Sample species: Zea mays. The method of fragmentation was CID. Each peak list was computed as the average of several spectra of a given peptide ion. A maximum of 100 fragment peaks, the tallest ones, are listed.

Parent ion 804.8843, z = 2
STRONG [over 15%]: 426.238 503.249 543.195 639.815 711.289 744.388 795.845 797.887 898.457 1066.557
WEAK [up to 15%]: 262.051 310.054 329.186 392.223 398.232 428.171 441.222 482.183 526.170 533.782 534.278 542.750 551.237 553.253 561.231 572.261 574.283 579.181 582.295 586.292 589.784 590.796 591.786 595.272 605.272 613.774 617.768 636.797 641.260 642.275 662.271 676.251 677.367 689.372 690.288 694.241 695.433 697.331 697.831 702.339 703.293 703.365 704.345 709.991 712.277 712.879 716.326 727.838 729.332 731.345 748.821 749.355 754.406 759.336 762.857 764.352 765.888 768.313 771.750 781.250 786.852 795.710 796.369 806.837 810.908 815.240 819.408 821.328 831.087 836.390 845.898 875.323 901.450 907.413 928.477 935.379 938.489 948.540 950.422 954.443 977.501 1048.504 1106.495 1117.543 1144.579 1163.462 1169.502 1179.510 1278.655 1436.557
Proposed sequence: TNDPDPAPVQAPSGSR - 0.99
Modified residues: none
Calculated mass: 1607.7540 Da
Peak annotations:
mz,ion
428.171,b4
441.222,y9-NH3^2
503.249,y5
526.170,b5-NH3
533.782,y11^2
543.195,b5
574.283,y6
582.295,y12-H2O^2
639.815,y13^2
694.241,b7-NH3
697.331,y14^2
702.339,y7
711.289,b7
796.369,parent-NH3^2
898.457,y9
907.413,b9
1066.557,y11
1106.495,b11
1278.655,y13